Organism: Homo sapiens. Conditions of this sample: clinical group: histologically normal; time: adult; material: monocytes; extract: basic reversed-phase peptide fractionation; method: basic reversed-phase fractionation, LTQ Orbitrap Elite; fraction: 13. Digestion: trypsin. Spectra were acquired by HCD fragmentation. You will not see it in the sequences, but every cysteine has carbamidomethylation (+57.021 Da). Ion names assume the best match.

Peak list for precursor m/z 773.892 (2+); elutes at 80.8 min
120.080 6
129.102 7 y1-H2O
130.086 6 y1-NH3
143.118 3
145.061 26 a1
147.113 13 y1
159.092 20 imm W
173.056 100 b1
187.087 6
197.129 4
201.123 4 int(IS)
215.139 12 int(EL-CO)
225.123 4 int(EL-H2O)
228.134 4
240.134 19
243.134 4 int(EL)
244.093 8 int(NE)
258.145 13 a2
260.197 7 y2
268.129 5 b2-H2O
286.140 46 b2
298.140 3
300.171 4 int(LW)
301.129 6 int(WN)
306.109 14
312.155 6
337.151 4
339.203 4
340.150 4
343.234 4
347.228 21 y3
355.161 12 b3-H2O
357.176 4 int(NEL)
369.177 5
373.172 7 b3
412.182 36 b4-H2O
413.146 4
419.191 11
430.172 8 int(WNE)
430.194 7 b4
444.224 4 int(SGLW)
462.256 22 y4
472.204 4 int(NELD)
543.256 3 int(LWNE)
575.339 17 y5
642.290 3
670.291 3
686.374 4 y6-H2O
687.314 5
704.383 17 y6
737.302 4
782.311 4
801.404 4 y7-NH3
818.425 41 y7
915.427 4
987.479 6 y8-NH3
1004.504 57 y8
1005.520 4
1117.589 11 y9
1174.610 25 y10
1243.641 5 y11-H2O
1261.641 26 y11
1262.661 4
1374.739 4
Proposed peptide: (carb)-EISGLWNELDSLK
Confidence: 0.99
PTMs: carbamylation on the N-terminus
Molecular formula: C68H107N17O24
Backbone bonds with an ion: 12 of 12
Order not shown by the fragments: none